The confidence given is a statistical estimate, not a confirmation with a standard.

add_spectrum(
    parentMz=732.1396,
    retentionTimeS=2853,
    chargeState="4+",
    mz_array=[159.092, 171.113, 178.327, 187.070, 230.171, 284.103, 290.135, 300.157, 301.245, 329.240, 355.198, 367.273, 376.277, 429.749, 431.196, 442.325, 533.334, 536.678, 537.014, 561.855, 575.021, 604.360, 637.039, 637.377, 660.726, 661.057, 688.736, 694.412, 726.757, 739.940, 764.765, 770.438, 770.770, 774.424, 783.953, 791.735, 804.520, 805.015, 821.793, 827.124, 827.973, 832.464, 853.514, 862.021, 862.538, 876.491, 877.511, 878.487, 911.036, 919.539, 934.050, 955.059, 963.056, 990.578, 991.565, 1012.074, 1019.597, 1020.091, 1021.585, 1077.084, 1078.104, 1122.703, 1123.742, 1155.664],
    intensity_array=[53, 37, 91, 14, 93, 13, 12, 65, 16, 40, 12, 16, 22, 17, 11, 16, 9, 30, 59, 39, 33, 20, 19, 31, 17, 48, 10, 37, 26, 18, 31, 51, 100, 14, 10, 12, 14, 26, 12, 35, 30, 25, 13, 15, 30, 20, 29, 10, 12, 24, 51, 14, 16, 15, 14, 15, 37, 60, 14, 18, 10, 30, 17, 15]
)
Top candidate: LGEMWNNTAADDK[+229.1629]QPYEK[+229.1629]K[+229.1629] (confidence 99%)
Mods: a TMT 6/10/11-plex tag on K13, a TMT 6/10/11-plex tag on K18 and a TMT 6/10/11-plex tag on K19
Precursor mass error: -0.6 ppm
Explained intensity: 48%
Cleavages seen: 13 of 18
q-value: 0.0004
Protein: High mobility group protein B1 (HMGB1, P09429)
Location: 129-147
Protein's organism: Homo sapiens
Precursor neutral mass: 2924.529 Da
Residues the ladder does not order: L1-G2, K13-Q14, P15-E17
Annotated peaks: 159.092 imm(W) | 171.113 b2 | 230.171 intact tag | 300.157 b3 | 367.273 y2 2+ | 376.277 y1 | 431.196 b4 | 536.678 y7 3+ | 561.855 y5 2+ | 575.021 y8 3+ | 637.039 y10 3+ | 637.377 y10 3+ M+1 | 660.726 y11 3+ | 694.412 y12 3+ | 770.438 y14 3+ | 770.770 y14 3+ M+1 | 804.520 y7 2+ | 805.015 y7 2+ M+1 | 832.464 y15 3+ | 853.514 y8-NH3 2+ | 862.021 y8 2+ | 911.036 y9-NH3 2+ | 919.539 y9 2+ | 955.059 y10 2+ | 990.578 y11 2+ | 1122.703 y5

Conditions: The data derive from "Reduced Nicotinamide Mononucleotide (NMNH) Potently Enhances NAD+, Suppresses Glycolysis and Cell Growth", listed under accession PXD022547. The sample is from Homo sapiens. Enzyme: trypsin. Instrument: Orbitrap Fusion Lumos; fragmentation: HCD.